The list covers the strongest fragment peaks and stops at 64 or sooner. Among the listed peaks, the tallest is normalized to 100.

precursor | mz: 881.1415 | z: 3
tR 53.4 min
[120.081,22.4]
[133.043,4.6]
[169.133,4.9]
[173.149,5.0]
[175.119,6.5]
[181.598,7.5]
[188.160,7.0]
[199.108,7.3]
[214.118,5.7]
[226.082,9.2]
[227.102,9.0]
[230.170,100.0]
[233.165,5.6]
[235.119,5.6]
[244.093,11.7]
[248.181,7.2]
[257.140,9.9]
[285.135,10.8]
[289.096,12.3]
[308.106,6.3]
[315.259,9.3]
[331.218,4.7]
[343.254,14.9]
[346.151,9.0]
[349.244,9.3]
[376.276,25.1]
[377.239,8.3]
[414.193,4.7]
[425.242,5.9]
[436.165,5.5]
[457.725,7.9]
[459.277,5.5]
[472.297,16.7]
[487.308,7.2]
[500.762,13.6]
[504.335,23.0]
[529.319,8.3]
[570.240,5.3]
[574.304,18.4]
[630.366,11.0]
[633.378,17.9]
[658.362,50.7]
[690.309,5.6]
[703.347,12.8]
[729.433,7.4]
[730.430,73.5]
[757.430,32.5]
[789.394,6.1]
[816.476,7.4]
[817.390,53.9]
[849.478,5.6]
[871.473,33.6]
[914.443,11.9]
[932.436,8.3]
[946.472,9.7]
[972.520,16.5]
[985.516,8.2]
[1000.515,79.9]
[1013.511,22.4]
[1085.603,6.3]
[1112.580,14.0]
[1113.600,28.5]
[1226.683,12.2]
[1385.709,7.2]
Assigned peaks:
- 376.276: y1
- 504.335: y2
- 633.378: y3
- 730.430: y4
- 343.254: b1
- 472.297: b2
- 529.319: b3
- 658.362: b4
- 757.430: b5
- 871.473: b6
- 1000.515: b7
- 1113.600: b8
- 1226.683: b9
- 487.308: y2-NH3
- 849.478: y5-H2O
- 425.242: y5-H2O++
- 315.259: a1
- 630.366: a4
- 729.433: a5
- 972.520: a7
- 1085.603: a8
- 199.108: internal PE-CO
- 214.118: internal VN
- 226.082: internal NE-H2O
- 227.102: internal PE
- 235.119: internal HP
- 244.093: internal NE
- 289.096: internal C[Carbamidomethyl]Q
- 308.106: internal FC[Carbamidomethyl]
- 436.165: internal FC[Carbamidomethyl]Q
- 120.081: imm F
- 133.043: imm C(cam)
- 230.170: whole tag
Hits:
* [TMT6plex]-IEGEVNEILFC[Carbamidomethyl]QLHPEQK[TMT6plex] [very high]
Theoretical neutral mass: 2640.3987 Da
Error: +1.5 ppm
Share of listed intensity explained: 68%
Backbone bonds with an ion: 13 of 17
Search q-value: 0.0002
Organism: Rattus norvegicus
Neutral mass: 2640.403 Da
Residues the ladder does not order: F10-H14

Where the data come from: Sample: Rattus norvegicus. Conditions of this sample: material: whole brain. Proteins were subjected to digestion with trypsin. These are HCD spectra acquired on Orbitrap Fusion.